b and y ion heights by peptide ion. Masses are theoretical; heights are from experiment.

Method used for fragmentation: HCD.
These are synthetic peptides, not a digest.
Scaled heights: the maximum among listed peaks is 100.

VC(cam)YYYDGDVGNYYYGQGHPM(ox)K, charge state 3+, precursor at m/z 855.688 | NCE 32
147.113 -> I=12 = y(1)+
294.148 -> I=14 = y(2)+
385.684 -> I=2 = y(7)++
391.201 -> I=100 = y(3)+
467.216 -> I=5 = y(8)++
528.260 -> I=8 = y(4)+
548.748 -> I=4 = y(9)++
585.281 -> I=22 = y(5)+
630.279 -> I=6 = y(10)++
687.301 -> I=4 = y(11)++
713.340 -> I=8 = y(6)+
715.812 -> I=8 = y(12)++
765.346 -> I=9 = y(13)++
770.361 -> I=69 = y(7)+
851.370 -> I=11 = y(15)++
908.883 -> I=3 = y(16)++
921.345 -> I=2 = b(7)+
933.425 -> I=38 = y(8)+
990.415 -> I=23 = y(17)++
1071.947 -> I=10 = y(18)++
1096.488 -> I=48 = y(9)+
1153.478 -> I=3 = y(19)++
1259.551 -> I=26 = y(10)+
1373.594 -> I=7 = y(11)+
1430.616 -> I=27 = y(12)+
1529.684 -> I=7 = y(13)+
1644.711 -> I=1 = y(14)+

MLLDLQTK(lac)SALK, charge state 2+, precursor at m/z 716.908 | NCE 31
147.113 -> I=38 = y(1)+
245.132 -> I=100 = b(2)+
260.197 -> I=8 = y(2)+
331.234 -> I=12 = y(3)+
418.266 -> I=15 = y(4)+
473.243 -> I=20 = b(4)+
480.790 -> I=1 = y(8)++
508.278 -> I=5 = b(8)++
586.327 -> I=3 = b(5)+
618.382 -> I=12 = y(5)+
643.855 -> I=4 = b(11)++
714.385 -> I=13 = b(6)+
719.430 -> I=23 = y(6)+
847.488 -> I=32 = y(7)+
960.572 -> I=22 = y(8)+
1015.549 -> I=1 = b(8)+
1075.599 -> I=43 = y(9)+
1102.581 -> I=1 = b(9)+
1173.618 -> I=3 = b(10)+
1188.683 -> I=37 = y(10)+
1301.767 -> I=1 = y(11)+

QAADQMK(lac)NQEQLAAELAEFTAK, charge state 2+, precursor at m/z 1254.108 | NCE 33
147.113 -> I=85 = y(1)+
200.103 -> I=69 = b(2)+
218.150 -> I=53 = y(2)+
319.198 -> I=100 = y(3)+
386.167 -> I=76 = b(4)+
466.266 -> I=63 = y(4)+
595.309 -> I=98 = y(5)+
779.430 -> I=99 = y(7)+
979.509 -> I=49 = y(9)+
1050.547 -> I=79 = y(10)+